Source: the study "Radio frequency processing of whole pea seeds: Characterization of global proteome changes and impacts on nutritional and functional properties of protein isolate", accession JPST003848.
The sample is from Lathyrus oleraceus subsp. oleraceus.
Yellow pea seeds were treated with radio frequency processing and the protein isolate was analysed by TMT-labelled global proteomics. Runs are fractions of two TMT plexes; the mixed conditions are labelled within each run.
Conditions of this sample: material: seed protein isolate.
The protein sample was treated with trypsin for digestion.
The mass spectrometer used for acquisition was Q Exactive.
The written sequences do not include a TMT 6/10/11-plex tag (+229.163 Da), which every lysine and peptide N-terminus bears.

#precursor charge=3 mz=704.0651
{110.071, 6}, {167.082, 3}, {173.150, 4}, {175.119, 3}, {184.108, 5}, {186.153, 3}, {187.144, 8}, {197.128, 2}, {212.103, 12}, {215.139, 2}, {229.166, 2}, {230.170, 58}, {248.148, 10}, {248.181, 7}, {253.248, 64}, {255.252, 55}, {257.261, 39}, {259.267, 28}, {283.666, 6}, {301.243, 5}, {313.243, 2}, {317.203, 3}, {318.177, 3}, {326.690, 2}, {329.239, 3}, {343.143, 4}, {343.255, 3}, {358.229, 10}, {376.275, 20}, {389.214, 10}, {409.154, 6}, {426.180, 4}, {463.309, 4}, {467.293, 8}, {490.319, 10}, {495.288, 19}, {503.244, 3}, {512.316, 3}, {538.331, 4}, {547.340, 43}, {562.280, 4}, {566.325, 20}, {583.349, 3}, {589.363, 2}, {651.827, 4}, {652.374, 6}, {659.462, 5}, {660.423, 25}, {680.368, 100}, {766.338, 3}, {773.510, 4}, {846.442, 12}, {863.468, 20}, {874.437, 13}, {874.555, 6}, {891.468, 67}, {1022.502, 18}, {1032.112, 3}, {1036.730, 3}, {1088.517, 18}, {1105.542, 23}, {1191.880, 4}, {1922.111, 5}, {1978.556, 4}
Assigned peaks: 110.071: imm(H), 184.108: internal NP-CO, 187.144: internal TI-CO, 197.128: internal TI-H2O, 212.103: internal NP, 215.139: internal TI, 230.170: tag ion, 248.148: b2 2+, 283.666: b3 2+, 343.143: internal PNM, 358.229: b1, 376.275: y1, 389.214: b5 2+, 467.293: a2, 490.319: y2, 495.288: b2, 503.244: b7-NH3 2+, 538.331: a3, 547.340: y3, 562.280: b8 2+, 566.325: b3, 652.374: a4, 660.423: y4, 680.368: b4, 773.510: y5, 863.468: a6, 874.437: b6-NH3, 874.555: y6, 891.468: b6, 1022.502: b7, 1105.542: b8-H2O
Rank 1: QHANPNMTITLIGNK
Confidence: high, 99%
Lower-ranked matches: n/a
Mods: only the fixed ones; Error: -1.7 ppm; Share of listed intensity explained: 64%; Backbone bonds with an ion: 14 of 14; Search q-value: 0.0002; Protein match: Ras- protein RABB1c (KIW84_012116, A0A9D5BGP7); Order taken from the database: none